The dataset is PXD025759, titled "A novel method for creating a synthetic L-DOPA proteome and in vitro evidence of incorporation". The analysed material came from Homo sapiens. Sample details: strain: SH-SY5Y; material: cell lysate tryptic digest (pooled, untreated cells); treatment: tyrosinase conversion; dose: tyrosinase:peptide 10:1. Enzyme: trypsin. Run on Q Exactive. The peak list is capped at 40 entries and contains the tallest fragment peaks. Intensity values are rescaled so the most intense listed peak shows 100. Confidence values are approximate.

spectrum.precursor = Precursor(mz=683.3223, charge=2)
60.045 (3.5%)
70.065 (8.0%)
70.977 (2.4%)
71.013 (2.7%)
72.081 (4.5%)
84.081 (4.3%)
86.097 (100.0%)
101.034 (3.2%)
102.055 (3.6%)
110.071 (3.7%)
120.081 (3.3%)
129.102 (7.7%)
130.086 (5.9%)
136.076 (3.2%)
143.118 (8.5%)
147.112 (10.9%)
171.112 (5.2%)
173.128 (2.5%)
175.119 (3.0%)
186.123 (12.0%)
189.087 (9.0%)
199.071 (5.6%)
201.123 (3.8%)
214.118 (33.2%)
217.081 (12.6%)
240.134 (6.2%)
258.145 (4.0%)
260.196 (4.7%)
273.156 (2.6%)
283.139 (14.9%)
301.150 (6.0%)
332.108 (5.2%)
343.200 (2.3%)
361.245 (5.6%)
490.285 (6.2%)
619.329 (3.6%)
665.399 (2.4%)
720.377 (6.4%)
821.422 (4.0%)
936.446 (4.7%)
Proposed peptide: (carb)-GLSEDTTEETLK (85%)
Mods: carbamylation on the N-terminus
Theoretical neutral mass: 1364.6307 Da
Bonds covered: 11 of 11
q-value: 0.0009
Residues the ladder does not order: none
Peaks accounted for:
m/z 60.045: imm. S
m/z 84.081: imm. K-NH3
m/z 86.097: imm. L/I
m/z 101.034: b(1)
m/z 102.055: imm. E
m/z 129.102: y(1)-H2O
m/z 130.086: y(1)-NH3
m/z 147.112: y(1)
m/z 173.128: LS-CO internal
m/z 186.123: a(2)
m/z 189.087: SE-CO internal
m/z 199.071: SE-H2O internal
m/z 201.123: LS internal
m/z 214.118: b(2)
m/z 217.081: SE internal
m/z 260.196: y(2)
m/z 273.156: a(3)
m/z 283.139: b(3)-H2O
m/z 301.150: b(3)
m/z 332.108: SED internal
m/z 361.245: y(3)
m/z 490.285: y(4)
m/z 619.329: y(5)
m/z 720.377: y(6)
m/z 821.422: y(7)
m/z 936.446: y(8)